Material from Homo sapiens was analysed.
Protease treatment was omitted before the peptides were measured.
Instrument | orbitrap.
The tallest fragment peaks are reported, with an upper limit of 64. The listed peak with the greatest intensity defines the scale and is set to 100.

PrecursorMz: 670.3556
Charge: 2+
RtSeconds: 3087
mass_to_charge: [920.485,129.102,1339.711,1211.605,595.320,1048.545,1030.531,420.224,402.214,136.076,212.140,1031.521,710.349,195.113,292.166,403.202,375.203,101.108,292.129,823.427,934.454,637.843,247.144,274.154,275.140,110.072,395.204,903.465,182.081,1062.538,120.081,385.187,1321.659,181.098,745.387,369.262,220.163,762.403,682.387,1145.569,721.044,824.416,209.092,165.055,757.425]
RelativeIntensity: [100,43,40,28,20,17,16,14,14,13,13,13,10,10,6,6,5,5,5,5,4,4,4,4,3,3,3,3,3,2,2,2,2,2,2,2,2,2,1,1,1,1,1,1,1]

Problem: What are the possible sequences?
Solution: KYQPIDSIRGY
Match probability: 0.99

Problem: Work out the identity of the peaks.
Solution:
* 101.108 = a1
* 136.076 = immonium Y
* 182.081 = y1
* 274.154 = b2-H2O
* 275.140 = b2-NH3
* 292.129 = int(YQ)
* 292.166 = b2
* 395.204 = y3
* 402.214 = b3-H2O
* 403.202 = b3-NH3
* 420.224 = b3
* 595.320 = y5
* 682.387 = int(PIDSIR)
* 710.349 = y6
* 745.387 = b6
* 823.427 = y7
* 903.465 = y8-NH3
* 920.485 = y8
* 1030.531 = y9-H2O
* 1031.521 = y9-NH3
* 1048.545 = y9
* 1211.605 = y10
* 1339.711 = p

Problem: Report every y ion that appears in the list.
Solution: y1, y3, y5, y6, y7, y8, y9 and y10.

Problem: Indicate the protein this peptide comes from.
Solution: Anoctamin-10 (ANO10, Q9NW15), residues 193 to 203.

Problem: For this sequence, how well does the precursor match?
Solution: Expected m/z 670.3539; deviation +2.6 ppm.